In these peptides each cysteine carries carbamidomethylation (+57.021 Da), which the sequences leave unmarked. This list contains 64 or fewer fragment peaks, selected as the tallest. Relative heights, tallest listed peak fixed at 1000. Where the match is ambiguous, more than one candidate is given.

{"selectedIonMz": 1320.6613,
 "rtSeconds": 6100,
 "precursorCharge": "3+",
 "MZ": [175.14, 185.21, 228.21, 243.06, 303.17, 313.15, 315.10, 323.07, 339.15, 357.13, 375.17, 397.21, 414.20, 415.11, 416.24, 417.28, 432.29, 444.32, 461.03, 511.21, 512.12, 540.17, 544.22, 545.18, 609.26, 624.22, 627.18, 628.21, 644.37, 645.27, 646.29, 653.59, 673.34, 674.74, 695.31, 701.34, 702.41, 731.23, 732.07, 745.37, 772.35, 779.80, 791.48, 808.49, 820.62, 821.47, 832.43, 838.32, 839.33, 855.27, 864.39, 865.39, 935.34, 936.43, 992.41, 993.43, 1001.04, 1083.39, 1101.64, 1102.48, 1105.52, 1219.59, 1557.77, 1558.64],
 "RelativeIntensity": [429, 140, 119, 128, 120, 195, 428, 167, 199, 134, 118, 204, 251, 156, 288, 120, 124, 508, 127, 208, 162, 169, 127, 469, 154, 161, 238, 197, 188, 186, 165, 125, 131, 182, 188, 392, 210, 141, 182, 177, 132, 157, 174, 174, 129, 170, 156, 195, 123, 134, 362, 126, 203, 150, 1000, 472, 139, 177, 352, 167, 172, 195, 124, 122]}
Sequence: YALDNNM(+15.99)PGLENLALIPGCVGSSPIQNIGAYGVELQR
Confidence: probable, 90%
Formula: C172H275N47O56S2; Mass error: +1.6 ppm; Share of listed intensity explained: 40%; Bonds covered: 13 of 36; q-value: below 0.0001; Precursor neutral mass: 3958.962 Da
Assignments: 992.41 (b9 or y9) | 545.18 (y4) | 175.14 (y1) | 701.34 (y6) | 864.39 (y7) | 1101.64 (y21(2+)) | 416.24 (y3) | 702.41 (y6 M+1) | 935.34 (b8) | 1219.59 (y11) | 838.32 (b7) | 644.37 (y5) | 1105.52 (y10) | 936.43 (b8 M+1) | 673.34 (b6-18) | 865.39 (y7 M+1) | 1557.77 (y14) | 839.33 (b7 M+1) | 1558.64 (y14 M+1) | 303.17 (y2)

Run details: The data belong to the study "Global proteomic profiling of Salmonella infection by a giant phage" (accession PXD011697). The biological material was derived from Salmonella phage SPN3US. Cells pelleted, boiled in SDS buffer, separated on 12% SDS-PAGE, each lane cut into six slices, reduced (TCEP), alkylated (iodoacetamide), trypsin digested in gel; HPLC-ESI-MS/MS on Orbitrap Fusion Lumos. Protease for the digest: trypsin. Mass spectrometer: Orbitrap Fusion Lumos. Fragment tolerance: 0.5 m/z.